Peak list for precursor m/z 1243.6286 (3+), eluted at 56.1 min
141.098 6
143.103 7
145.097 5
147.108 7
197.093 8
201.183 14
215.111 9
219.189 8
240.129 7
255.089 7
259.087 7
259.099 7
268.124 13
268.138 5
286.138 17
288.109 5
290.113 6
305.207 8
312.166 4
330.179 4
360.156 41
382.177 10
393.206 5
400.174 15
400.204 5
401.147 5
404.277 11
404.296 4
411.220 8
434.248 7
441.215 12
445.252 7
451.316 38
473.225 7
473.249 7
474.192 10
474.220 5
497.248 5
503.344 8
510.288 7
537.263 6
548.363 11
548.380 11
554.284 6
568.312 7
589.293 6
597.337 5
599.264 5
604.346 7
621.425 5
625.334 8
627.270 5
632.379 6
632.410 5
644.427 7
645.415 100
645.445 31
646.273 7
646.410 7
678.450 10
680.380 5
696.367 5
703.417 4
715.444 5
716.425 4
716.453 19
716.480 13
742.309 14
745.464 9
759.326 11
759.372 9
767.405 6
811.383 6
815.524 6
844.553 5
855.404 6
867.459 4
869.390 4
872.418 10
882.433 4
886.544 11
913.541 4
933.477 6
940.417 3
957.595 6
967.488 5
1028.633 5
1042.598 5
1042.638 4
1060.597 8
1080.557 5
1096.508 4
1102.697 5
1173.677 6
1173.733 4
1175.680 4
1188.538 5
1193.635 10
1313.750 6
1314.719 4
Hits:
1. (+42.01)-ATANPFDLLGDDAEDPSQQLAAAEAM(+15.99)AAAVAPPK(+304.21): 90%
Bonds covered: 13 of 33
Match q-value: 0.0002
Residues the ladder does not order: A1-A3, P5-D7, L9-A25
Annotation:
y1 +K(+304.21): 451.316
y2 +P: 548.363
y3 +P: 645.415
y4 +A: 716.453
y5 +V: 815.524
y6 +A: 886.544
y7 +A: 957.595
y8 +A: 1028.633
y9 +M(+15.99): 1175.680
b3 +(+42.01)-ATA: 286.138
b4 +N: 400.174
b7 +PFD: 759.326
b8 +L: 872.418
b2-H2O: 197.093
b3-H2O: 268.124
b4-H2O: 382.177
b6-NH3: 627.270
b7-NH3: 742.309
b9-H2O: 967.488
internal-AM(+15.99)A: 290.113
internal-PFD: 360.156
internal-NPFD: 474.192

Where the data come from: Sample species: Arachis hypogaea. Conditions of this sample: run type: fraction series; material: shell; extract: high-pH reversed-phase peptide fraction; itraq channels: mixed treatment conditions. The proteins underwent trypsin digestion. Instrument | TripleTOF 5600.